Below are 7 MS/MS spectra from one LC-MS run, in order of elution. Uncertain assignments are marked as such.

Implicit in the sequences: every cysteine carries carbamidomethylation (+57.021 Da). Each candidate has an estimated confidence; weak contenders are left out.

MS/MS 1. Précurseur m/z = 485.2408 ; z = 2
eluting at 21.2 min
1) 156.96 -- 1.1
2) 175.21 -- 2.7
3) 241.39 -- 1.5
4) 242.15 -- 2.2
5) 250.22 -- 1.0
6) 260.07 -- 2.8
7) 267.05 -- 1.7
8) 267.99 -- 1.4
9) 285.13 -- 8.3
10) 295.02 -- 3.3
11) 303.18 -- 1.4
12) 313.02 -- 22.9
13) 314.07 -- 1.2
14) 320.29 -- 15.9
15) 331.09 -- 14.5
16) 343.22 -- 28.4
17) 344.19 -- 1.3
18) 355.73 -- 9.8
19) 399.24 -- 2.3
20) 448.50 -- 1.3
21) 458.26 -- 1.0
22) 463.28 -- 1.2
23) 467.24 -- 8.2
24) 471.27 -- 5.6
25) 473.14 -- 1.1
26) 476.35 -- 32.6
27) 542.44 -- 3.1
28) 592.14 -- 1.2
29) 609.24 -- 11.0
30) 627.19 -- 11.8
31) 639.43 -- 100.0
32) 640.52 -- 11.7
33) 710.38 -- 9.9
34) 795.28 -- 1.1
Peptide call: GN(+0.98)SAPAQPAR (confidence 0.98)
What each peak is: {"y1+": 175.21, "y3+": 343.22, "y4+": 471.27, "y5+": 542.44, "y6+": 639.43, "y6++": 320.29, "y7+": 710.38, "y7++": 355.73, "y8++": 399.24, "b3+": 260.07, "b4+": 331.09, "b7+": 627.19, "b3-H2O+": 242.15, "b4-H2O+": 313.02, "b7-H2O+": 609.24, "parent-H2O++": 476.35, "y6+ isotope": 640.52}

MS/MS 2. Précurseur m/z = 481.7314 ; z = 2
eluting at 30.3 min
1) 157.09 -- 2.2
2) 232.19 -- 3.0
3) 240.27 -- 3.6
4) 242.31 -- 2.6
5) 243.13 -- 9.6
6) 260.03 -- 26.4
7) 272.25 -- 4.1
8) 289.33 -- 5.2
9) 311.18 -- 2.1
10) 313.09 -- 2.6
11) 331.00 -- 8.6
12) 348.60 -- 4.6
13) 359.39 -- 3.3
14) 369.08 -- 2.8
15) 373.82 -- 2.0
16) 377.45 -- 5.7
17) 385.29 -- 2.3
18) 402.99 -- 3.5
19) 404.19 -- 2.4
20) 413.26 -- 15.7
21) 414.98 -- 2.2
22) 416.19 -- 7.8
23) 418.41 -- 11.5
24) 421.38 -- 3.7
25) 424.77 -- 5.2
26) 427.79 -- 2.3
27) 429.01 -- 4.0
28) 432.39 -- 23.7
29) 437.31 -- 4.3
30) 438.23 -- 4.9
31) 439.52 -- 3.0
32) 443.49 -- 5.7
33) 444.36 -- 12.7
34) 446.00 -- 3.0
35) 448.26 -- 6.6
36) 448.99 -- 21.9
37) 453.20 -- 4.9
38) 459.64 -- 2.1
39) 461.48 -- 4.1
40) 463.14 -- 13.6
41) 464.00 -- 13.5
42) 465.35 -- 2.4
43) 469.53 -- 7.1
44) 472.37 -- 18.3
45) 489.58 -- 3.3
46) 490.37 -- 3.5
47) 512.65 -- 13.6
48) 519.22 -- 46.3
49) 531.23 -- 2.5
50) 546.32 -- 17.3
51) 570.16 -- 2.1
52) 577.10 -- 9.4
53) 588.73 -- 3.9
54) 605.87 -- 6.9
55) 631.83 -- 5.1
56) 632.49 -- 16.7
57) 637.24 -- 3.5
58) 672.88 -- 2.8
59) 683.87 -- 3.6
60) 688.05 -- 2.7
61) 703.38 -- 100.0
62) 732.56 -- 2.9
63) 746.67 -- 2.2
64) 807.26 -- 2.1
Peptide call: VCAISCPR (confidence 0.99)
What each peak is: {"y2+": 272.25, "y4+": 519.22, "y5+": 632.49, "y6+": 703.38, "b2+": 260.03, "b3+": 331.00, "b4+": 444.36, "b5+": 531.23, "y1-H2O+": 157.09, "b3-H2O+": 313.09, "a2+": 232.19, "y3+ or y7++": 432.39}

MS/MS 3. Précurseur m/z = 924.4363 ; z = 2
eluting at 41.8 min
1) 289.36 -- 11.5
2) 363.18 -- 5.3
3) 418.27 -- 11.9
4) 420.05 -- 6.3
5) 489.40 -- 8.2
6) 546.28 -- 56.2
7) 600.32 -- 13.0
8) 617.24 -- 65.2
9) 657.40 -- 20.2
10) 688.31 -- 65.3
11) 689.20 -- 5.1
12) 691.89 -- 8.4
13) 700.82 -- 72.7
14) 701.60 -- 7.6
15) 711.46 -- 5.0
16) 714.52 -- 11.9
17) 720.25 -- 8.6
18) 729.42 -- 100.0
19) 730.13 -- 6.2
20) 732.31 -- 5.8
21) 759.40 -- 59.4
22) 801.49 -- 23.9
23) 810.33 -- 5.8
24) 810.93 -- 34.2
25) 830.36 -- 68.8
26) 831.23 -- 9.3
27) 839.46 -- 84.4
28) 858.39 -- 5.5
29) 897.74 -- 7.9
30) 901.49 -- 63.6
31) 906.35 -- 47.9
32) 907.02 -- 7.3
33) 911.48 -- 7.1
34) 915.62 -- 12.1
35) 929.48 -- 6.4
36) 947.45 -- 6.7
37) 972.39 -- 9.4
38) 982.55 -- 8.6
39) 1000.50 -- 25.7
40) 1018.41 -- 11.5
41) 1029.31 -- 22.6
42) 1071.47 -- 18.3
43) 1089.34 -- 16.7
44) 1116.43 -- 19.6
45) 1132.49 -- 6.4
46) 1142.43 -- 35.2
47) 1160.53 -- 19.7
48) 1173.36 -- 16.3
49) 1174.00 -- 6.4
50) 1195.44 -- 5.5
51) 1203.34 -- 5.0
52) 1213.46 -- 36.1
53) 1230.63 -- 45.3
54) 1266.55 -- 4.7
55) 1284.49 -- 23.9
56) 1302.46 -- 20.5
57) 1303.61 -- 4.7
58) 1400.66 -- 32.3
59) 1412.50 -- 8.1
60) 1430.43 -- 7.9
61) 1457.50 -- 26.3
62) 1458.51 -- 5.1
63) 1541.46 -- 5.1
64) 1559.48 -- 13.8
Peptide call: GIGYGP(+15.99)GGGSGAAAAAAGAEGGR (confidence 0.70)
What each peak is: {"y4+": 418.27, "y5+": 489.40, "y6+": 546.28, "y7+": 617.24, "y8+": 688.31, "y9+": 759.40, "y10+": 830.36, "y11+": 901.49, "y12+": 972.39, "y14+": 1116.43, "y16+": 1230.63, "y18+": 1400.66, "y18++": 700.82, "y19++": 729.42, "y20++": 810.93, "y21++": 839.46, "b9+": 732.31, "b12+": 947.45, "b13+": 1018.41, "b14+": 1089.34, "b15+": 1160.53, "b17+": 1302.46, "y18-H2O++": 691.89, "b8-H2O+": 657.40, "b11-H2O+": 858.39, "b12-H2O+": 929.48, "b13-H2O+": 1000.50, "b14-H2O+": 1071.47, "b15-H2O+": 1142.43, "b17-H2O+": 1284.49, "a4+": 363.18, "a5+": 420.05, "a15+": 1132.49, "b7-H2O+ or y7-NH3+": 600.32, "b16-H2O+ or y16-NH3+": 1213.46, "parent-H2O++": 915.62, "y8+ isotope": 689.20, "y10+ isotope": 831.23, "b17+ isotope": 1303.61}

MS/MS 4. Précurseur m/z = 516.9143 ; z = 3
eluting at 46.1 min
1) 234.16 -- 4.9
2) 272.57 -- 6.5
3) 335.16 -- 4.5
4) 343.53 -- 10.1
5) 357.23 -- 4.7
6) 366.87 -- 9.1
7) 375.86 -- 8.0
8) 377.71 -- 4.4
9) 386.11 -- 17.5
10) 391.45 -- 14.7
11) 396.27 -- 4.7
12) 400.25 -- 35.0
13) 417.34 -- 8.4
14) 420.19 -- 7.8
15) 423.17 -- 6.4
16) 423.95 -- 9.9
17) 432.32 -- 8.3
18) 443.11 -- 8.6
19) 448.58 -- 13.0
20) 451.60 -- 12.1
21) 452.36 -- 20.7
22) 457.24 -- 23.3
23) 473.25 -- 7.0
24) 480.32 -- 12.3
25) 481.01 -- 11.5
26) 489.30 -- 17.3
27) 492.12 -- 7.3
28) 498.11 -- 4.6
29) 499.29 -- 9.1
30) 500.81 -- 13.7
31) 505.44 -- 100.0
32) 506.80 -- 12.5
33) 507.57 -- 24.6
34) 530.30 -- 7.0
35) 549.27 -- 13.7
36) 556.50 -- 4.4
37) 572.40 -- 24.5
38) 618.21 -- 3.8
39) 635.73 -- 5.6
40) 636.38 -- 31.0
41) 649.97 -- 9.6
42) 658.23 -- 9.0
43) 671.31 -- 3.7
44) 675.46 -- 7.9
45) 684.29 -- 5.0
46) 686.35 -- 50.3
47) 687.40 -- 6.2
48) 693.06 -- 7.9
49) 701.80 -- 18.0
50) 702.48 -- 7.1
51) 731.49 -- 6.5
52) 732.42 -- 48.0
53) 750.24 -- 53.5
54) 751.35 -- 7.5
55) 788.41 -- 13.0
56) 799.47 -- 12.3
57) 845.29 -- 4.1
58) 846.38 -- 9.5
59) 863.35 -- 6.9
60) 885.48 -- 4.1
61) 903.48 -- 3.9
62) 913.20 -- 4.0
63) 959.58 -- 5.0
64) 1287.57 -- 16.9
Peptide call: KN(+0.98)GN(+0.98)GVNLNSEWSK (confidence 0.99)
What each peak is: {"y2+": 234.16, "y3+": 420.19, "y4+": 549.27, "y5+": 636.38, "y6+": 750.24, "y6++": 375.86, "y7+": 863.35, "y7++": 432.32, "y8++": 489.30, "b5+": 473.25, "b6+": 572.40, "b7+": 686.35, "b7++": 343.53, "b8+": 799.47, "b8++": 400.25, "b9++": 457.24, "b10++": 500.81, "b12++": 658.23, "y6-H2O+": 732.42, "y8-H2O+": 959.58, "y8-H2O++": 480.32, "b8-H2O++": 391.45, "b11-H2O++": 556.50, "b13++ or y13-H2O++": 701.80, "b7+ isotope": 687.40, "y6+ isotope": 751.35}

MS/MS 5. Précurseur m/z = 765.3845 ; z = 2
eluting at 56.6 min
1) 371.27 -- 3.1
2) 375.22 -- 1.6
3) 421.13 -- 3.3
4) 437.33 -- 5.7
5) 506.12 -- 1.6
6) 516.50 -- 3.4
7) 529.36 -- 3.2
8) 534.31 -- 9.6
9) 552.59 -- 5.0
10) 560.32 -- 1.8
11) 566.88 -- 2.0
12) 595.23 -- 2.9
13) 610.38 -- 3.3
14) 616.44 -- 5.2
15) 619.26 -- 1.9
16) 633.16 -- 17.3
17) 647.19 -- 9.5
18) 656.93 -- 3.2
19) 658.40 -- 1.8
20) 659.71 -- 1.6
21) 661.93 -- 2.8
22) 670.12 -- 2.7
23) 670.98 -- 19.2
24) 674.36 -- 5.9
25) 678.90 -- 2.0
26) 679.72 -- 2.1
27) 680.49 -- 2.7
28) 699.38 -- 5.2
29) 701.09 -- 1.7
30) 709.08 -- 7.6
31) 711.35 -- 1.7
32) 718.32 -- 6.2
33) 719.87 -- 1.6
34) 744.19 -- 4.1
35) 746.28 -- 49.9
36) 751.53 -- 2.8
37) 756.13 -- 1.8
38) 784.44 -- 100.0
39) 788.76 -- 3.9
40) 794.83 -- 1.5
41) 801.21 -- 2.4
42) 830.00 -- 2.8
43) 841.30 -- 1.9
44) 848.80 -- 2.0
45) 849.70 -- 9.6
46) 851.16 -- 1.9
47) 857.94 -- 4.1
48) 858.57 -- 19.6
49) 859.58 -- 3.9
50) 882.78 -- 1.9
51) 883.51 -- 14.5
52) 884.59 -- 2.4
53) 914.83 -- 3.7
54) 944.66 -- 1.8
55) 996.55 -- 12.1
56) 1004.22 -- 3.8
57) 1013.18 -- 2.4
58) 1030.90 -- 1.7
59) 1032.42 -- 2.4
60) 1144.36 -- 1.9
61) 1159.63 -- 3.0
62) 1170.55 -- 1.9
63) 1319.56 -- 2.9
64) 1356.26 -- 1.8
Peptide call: IPCYLVPASPCPR (confidence 0.99)
What each peak is: {"y4+": 529.36, "y5+": 616.44, "y7+": 784.44, "y8+": 883.51, "y9+": 996.55, "y10+": 1159.63, "y11+": 1319.56, "y12++": 709.08, "b3+": 371.27, "b4+": 534.31, "b5+": 647.19, "b6+": 746.28, "y8+ isotope": 884.59}

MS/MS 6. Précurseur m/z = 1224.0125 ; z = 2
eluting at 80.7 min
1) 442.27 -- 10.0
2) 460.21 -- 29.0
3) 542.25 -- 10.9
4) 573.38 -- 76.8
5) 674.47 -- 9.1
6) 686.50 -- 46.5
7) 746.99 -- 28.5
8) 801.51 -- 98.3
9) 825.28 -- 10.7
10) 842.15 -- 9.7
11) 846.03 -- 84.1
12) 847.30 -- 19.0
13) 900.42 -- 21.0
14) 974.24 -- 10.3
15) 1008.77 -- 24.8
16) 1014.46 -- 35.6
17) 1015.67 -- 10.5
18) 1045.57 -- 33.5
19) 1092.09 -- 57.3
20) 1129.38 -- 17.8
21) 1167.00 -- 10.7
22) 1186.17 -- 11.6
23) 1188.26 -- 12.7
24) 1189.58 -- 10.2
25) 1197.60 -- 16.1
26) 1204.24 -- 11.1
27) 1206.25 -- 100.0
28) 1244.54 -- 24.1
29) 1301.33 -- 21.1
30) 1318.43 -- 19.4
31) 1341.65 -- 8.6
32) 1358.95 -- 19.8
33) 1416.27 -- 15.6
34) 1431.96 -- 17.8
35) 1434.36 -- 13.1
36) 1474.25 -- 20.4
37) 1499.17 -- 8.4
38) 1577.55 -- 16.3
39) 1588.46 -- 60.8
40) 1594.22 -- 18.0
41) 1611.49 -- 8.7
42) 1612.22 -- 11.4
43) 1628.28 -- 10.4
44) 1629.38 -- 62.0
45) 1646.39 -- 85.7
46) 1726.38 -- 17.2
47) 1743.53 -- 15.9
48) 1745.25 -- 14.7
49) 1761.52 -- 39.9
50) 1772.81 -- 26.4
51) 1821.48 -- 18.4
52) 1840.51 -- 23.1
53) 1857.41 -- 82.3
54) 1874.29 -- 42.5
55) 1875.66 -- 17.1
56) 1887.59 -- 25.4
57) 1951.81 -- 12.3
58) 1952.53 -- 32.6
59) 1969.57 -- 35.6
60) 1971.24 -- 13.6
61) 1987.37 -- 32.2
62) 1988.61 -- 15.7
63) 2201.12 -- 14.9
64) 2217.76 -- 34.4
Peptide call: DNQSDNGQDDNDN(+0.98)NVDILGDLR (confidence 0.85); alternatively DNQSDNGQDDNDNN(+0.98)VDILGDLR (confidence 0.10)
What each peak is under the best match: {"y4+": 460.21, "y5+": 573.38, "y6+": 686.50, "y7+": 801.51, "y8+": 900.42, "y9+": 1014.46, "y10+": 1129.38, "y11+": 1244.54, "y14+": 1588.46, "y17+": 1887.59, "y19++": 1045.57, "y20+": 2217.76, "b9+": 974.24, "b12+": 1318.43, "b15+": 1646.39, "b16+": 1761.52, "b5-H2O+": 542.25, "b8-NH3+": 842.15, "b11-NH3+": 1186.17, "b12-NH3+": 1301.33, "b13-NH3+": 1416.27, "b15-NH3+": 1629.38, "b16-H2O+": 1743.53, "b18-H2O+": 1969.57}

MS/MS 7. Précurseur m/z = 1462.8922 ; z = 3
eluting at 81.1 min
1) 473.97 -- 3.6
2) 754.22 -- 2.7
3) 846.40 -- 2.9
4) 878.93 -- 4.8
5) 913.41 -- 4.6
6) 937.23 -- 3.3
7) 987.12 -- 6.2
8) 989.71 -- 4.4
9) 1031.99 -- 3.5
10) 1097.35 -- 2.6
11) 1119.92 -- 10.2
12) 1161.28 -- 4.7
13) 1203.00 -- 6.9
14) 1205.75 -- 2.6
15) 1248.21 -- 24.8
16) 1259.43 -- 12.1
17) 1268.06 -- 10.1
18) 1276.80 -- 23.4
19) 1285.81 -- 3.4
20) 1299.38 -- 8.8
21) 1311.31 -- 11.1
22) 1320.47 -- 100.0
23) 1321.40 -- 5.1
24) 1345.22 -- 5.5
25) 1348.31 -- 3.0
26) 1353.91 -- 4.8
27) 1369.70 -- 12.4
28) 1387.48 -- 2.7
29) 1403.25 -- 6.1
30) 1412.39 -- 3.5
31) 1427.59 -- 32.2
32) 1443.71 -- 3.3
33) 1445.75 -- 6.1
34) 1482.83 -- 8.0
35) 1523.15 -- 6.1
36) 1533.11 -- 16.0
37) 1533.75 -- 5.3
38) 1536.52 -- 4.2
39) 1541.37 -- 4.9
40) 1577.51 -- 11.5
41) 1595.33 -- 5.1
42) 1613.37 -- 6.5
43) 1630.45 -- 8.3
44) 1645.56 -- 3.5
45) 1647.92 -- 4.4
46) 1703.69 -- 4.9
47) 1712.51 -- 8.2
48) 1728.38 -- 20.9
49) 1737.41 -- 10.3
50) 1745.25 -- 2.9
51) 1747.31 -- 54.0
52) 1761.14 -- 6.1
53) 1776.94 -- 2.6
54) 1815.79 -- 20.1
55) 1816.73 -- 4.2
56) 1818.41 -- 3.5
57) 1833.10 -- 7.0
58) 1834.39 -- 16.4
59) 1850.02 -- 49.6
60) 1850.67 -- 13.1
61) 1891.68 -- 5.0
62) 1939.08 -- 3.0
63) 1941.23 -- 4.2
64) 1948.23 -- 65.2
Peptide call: CN(-17.03)SFPVCDPTCVLDVSGPCPYCDCANVCSVSCSGTNCK (confidence 0.40)
What each peak is: {"y11+": 1259.43, "y16+": 1818.41, "y17++": 989.71, "y19++": 1119.92, "y21++": 1248.21, "y22++": 1276.80, "y23++": 1320.47, "y24++": 1369.70, "y25++": 1427.59, "y28++": 1613.37, "y30++": 1712.51, "y32++": 1850.02, "y34++": 1948.23, "b10+": 1161.28, "b15+": 1747.31, "b16+": 1834.39, "b17+": 1891.68, "b30++": 1737.41, "y23-H2O++": 1311.31, "y34-H2O++": 1939.08, "b4-H2O+": 473.97, "b12-NH3+": 1403.25, "b14-H2O+": 1630.45, "b30-H2O++": 1728.38, "y22-H2O++ or y22-NH3++": 1268.06}

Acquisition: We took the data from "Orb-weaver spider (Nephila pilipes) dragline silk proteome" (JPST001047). Sample organism: Nephila pilipes. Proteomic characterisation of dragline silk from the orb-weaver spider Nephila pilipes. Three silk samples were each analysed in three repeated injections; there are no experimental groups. Experimental condition: material: dragline silk. For digestion, trypsin was used. MS used: LTQ Orbitrap. Fragments were measured at unit resolution, so match them within 0.5 m/z.